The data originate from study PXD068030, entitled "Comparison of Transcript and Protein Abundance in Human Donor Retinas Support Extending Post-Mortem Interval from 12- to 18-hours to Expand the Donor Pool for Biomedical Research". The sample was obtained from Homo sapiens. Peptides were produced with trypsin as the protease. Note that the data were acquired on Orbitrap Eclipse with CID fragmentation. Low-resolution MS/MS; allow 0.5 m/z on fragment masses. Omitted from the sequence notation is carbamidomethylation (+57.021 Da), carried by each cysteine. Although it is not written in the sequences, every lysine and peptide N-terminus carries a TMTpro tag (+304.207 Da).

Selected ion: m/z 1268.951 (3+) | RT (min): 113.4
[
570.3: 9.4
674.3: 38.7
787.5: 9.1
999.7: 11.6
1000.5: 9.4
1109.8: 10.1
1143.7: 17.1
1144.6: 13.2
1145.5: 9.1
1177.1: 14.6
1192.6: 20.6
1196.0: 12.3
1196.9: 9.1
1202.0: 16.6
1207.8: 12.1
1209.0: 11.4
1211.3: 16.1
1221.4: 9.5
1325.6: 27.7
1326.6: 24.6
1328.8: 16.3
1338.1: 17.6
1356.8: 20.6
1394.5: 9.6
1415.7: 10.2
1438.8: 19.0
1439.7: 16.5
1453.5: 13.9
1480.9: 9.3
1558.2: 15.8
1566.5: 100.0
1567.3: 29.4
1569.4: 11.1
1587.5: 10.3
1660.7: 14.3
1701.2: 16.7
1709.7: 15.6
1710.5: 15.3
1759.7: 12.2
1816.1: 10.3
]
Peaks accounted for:
1566.5	b25^2
674.3	y6
1325.6	b9
1326.6	b9+i
1438.8	b10
1143.7	y10
1439.7	b10+i
1328.8	y12
1709.7	b28^2
1660.7	b27^2
1144.6	y10+i
1196.0	b18^2
1759.7	b29^2
1816.1	b30^2
1415.7	y13
1109.8	b16^2
787.5	y7
Rank 1: GFDPFMNLVIDECVEM(+15.99)ATSGQQNNIGMVVIR - probable, 85%
Molecular formula: C157[13C]7H263N41[15N]2O52S4; Calculated mass: 3803.8316 Da; Backbone bonds with an ion: 12 of 30; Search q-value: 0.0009; Protein's organism: Homo sapiens; Measured neutral mass: 3803.831 Da